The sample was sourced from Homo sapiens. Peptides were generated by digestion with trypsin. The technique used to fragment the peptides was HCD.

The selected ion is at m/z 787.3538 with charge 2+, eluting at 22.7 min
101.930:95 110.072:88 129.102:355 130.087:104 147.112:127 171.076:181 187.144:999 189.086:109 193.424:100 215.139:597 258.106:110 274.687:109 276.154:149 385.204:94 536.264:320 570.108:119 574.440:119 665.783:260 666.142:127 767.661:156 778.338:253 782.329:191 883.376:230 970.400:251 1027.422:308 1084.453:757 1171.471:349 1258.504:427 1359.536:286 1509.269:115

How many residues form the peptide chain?
The peptide is 17 residues long.

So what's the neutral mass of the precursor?
1572.693 Da, the result of (m/z minus 1.00728) times 2.

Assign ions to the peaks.
147.112: y1 +K
536.264: y6
782.329: y8 +MD
883.376: y9 +T
970.400: y10 +S
1027.422: y11 +G
1084.453: y12 +G
1171.471: y13 +S
1258.504: y14 +S
1359.536: y15 +T
215.139: b2 +TL
129.102: y1-18
130.087: y1-17
385.204: b4-18
187.144: a2
778.338: parent-18^2+
171.076: internal-TS-18
189.086: internal-TS

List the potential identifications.
TLTSSGGSTMDSSAGSK (0.99)

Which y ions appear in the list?
y1, y6, y8, y9, y10, y11, y12, y13, y14 and y15.

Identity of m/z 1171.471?
Assignment for m/z 1171.471: y13, i.e. the last 13 residues (SGGSTMDSSAGSK), charge 1+.

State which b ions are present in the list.
b2.